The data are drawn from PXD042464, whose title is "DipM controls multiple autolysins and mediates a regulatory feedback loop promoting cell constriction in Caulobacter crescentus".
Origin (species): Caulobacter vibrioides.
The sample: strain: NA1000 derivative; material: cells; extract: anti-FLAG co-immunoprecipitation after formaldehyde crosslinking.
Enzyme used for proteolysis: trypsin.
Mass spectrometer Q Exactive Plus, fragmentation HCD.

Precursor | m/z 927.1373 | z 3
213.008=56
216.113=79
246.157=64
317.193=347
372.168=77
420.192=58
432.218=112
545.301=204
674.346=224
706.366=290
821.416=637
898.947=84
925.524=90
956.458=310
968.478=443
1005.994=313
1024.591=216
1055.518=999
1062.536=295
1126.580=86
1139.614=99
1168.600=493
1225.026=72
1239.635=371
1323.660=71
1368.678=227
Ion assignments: y2 at 246.157; y3 at 317.193; y4 at 432.218; y5 at 545.301; y6 at 674.346; y7 at 821.416; y8 at 968.478; y9 at 1055.518; y10 at 1168.600; y11 at 1239.635; y12 at 1368.678; b7 at 925.524; b8 at 1024.591; b9 at 1139.614; b12++ at 706.366; b11-NH3 at 1323.660
Proposed peptide: (+57.02)-KIAQWQLVDSNAEALSFFELDAAR [medium]
Observed mass: 2778.390 Da